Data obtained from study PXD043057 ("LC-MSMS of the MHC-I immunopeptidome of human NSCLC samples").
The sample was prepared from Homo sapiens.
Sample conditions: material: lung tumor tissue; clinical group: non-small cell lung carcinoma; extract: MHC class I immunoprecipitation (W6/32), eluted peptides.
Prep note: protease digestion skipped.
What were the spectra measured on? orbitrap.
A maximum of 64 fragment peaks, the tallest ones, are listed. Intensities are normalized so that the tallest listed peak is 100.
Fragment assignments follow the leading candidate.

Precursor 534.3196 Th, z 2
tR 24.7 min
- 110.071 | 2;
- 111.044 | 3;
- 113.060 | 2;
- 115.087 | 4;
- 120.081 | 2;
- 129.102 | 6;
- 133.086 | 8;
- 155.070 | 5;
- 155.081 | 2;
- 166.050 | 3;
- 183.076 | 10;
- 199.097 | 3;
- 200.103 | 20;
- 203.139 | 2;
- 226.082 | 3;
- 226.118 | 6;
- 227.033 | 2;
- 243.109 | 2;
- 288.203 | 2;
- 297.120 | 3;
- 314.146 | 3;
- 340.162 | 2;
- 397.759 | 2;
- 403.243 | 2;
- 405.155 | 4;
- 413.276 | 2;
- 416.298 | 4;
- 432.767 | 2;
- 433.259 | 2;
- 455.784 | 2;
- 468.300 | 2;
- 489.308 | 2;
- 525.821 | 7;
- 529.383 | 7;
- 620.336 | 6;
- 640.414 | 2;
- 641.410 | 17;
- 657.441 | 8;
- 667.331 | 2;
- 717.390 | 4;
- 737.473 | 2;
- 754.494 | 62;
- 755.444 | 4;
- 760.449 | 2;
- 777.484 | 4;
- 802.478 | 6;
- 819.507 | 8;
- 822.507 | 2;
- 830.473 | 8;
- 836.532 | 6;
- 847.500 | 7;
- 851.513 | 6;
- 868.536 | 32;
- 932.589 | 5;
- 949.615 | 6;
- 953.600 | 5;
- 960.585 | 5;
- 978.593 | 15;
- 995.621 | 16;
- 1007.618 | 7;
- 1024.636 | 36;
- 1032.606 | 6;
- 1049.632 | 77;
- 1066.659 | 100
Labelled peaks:
288.203: y2 +RI
416.298: y3 +K
529.383: y4 +I
657.441: y5 +Q
754.494: y6 +P
868.536: y7 +N
200.103: b2 +AQ
314.146: b3 +N
640.414: y5-NH3
737.473: y6-NH3
851.513: y7-NH3
183.076: b2-NH3
297.120: b3-NH3
340.162: int. QNP
Possible sequences:
- AQNPQIKRI | 99%
Formula: C46H82N16O13; Intensity explained: 27%; Bond coverage: 6 of 8; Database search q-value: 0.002; Source protein: Synaptosomal-associated protein 23 (SNAP23, O00161); Protein positions: 179-187; Organism: Homo sapiens; Neutral mass: 1066.625 Da; Order not shown by the fragments: A1-Q2, R8-I9